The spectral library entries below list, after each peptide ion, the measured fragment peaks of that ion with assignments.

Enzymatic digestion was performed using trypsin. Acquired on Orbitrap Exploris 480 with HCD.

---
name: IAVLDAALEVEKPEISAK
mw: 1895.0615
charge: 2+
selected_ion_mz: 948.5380
m_z: [1612.877, 1499.795, 1384.768, 1313.729, 1242.692, 1129.609, 1111.596, 1000.565, 901.498, 896.504, 856.476, 806.943, 783.424, 772.456, 767.463, 692.887, 654.382, 644.361, 626.362, 583.345, 555.314, 541.297, 512.308, 484.275, 470.260, 442.222, 418.265, 399.224, 371.191, 328.186, 305.181, 300.155, 284.196, 258.108, 239.175, 218.150, 185.128, 157.134, 147.113, 129.102]
i: [27, 64, 41, 62, 82, 83, 15, 55, 47, 13, 15, 24, 12, 40, 11, 11, 31, 100, 10, 20, 16, 34, 15, 17, 31, 10, 15, 19, 32, 19, 29, 16, 75, 11, 22, 12, 92, 22, 16, 17]
annotation: ["y15", "y14", "y13", "y12", "y11", "y10", "y10-18", "y9", "y8", "b9", "y16(2+)", "y15(2+)", null, "y7", "b8", "y13(2+)", "b7", "y6", null, "b6", null, null, "b5", null, null, null, "y4", "internal AVLD", "internal LDAA", "internal VLD", "y3", "internal LDA", "b3", "internal DAA", null, "y2", "b2", "a2", "y1", "y1-18"]
P(correct): 0.99

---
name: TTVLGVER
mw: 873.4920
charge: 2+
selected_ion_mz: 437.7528
m_z: [773.453, 743.403, 710.348, 709.347, 672.403, 646.348, 631.340, 579.307, 578.304, 573.335, 533.266, 518.256, 508.268, 507.269, 460.251, 290.146, 287.136, 284.161, 283.943, 269.114, 267.116, 265.932, 244.129, 232.141, 228.974, 219.113, 203.102, 189.957, 185.165, 185.092, 183.150, 175.119, 175.105, 173.129, 169.950, 157.096, 143.118, 136.076, 130.086, 129.102]
i: [8, 10, 39, 9, 71, 13, 26, 77, 50, 82, 17, 19, 12, 10, 64, 19, 7, 29, 9, 11, 33, 11, 12, 11, 10, 82, 26, 7, 18, 34, 10, 42, 14, 13, 7, 14, 19, 100, 31, 11]
annotation: ["y7", null, null, null, "y6", null, null, null, null, "y5", null, null, null, null, "y4", null, "y2-17", "b3-18", null, null, null, null, null, null, null, null, "b2", null, null, "b2-18", null, "y1", "a2", null, null, null, null, null, null, null]
P(correct): 0.99

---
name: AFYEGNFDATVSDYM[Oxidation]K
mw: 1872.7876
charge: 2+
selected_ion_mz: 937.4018
m_z: [1492.620, 1428.635, 1363.586, 1306.561, 1299.586, 1242.569, 1192.514, 1128.519, 1045.450, 981.451, 930.422, 905.944, 905.448, 866.426, 859.386, 795.388, 758.338, 694.341, 659.270, 637.262, 612.341, 595.272, 572.238, 555.332, 457.211, 393.215, 382.175, 350.135, 337.154, 294.149, 293.113, 283.142, 265.118, 228.980, 219.113, 191.118, 147.113, 136.076, 129.102, 120.081]
i: [6, 7, 16, 5, 15, 5, 11, 9, 19, 14, 13, 6, 4, 9, 14, 10, 12, 8, 31, 5, 7, 16, 9, 6, 14, 6, 12, 8, 6, 12, 23, 7, 15, 4, 38, 43, 7, 100, 6, 37]
annotation: ["y13", "y13-64", "y12", "y11", "y12-64", "y11-64", "y10", "y10-64", "y9", "y9-64", "y8", null, null, "y8-64", "y7", "y7-64", "y6", "y6-64", "y5", null, null, "y5-64", "y4", null, "y3", "y3-64", "b3", "internal YEG", null, "y2", "internal YE", null, "internal YE-28", null, "b2", "a2", "y1", "imm. Y", "y1-18", "imm. F"]
P(correct): 0.99